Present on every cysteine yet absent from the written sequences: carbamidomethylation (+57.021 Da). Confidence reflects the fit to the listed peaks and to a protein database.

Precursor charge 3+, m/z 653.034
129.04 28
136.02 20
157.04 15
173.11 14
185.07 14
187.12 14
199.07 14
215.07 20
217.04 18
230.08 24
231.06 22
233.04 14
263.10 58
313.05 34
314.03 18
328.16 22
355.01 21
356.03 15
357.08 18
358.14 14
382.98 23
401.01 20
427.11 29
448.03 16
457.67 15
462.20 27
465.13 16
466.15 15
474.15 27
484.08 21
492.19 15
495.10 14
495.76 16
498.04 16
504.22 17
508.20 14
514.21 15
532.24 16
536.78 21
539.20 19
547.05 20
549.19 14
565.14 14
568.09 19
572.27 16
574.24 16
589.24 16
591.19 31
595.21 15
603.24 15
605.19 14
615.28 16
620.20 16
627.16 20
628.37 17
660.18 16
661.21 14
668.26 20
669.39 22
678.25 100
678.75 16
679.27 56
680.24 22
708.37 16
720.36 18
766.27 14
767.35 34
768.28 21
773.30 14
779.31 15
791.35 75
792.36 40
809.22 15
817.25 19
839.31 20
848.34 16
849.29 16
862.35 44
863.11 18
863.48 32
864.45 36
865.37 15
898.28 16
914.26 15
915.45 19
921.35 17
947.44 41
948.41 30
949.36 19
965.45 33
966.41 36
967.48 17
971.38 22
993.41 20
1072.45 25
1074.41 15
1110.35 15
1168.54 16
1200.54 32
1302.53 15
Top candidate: TQTILVTGATGFVGSHLVR [very high]
PTMs: none; Chemical formula: C87H145N25O26; Monoisotopic mass: 1956.0793 Da; Matched intensity: 16%; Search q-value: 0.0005; Taxon: Trichodesmium erythraeum; Observed mass: 1956.080 Da
Peak annotations: y_6 = 668.26, y_7 = 767.35, y_8 = 914.26, y_9 = 971.38, y_10 = 1072.45, y_10^2+ = 536.78, y_11^2+ = 572.27, y_12 = 1200.54, y_17^2+ = 864.45, b_2 = 230.08, b_3-18 = 313.05, b_4-17 = 427.11, b_5-18 = 539.20, y_7 iso1 = 768.28

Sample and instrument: The sample was prepared from Trichodesmium erythraeum IMS101. Conditions of this sample: strain: IMS101. Digest: trypsin. Acquisition instrument: Orbitrap Fusion. The fragment scans are low resolution (about ±0.5 m/z).